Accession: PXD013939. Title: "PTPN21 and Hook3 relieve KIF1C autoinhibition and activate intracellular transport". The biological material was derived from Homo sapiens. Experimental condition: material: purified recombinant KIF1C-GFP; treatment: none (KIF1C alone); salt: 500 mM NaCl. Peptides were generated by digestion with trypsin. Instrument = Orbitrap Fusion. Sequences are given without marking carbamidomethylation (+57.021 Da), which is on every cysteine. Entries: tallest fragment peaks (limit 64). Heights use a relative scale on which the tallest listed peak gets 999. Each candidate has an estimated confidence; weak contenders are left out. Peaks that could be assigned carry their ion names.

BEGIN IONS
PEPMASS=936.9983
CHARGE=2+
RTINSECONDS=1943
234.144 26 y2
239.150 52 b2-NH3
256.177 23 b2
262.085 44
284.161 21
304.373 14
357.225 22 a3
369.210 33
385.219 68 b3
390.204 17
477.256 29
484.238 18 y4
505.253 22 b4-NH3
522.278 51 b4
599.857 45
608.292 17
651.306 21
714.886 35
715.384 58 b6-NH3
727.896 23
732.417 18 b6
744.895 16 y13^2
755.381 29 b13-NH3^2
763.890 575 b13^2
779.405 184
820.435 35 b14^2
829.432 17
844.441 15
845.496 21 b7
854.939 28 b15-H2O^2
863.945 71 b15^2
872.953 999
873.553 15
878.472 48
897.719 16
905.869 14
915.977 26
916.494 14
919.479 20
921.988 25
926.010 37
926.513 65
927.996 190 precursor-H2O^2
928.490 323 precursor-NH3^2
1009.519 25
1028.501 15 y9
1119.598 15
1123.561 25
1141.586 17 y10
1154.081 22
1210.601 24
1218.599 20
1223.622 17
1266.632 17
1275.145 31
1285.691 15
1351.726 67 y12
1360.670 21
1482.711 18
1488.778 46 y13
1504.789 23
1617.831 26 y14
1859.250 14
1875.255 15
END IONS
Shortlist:
* VREHPILGPYVQDLSK, carrying a sodium ion in place of a proton (+21.982 Da) at an undetermined site	0.90
Protein: Kinesin-like protein KIF1C (KIF1C, O43896)
Position in protein: 168-183
Protein's organism: Homo sapiens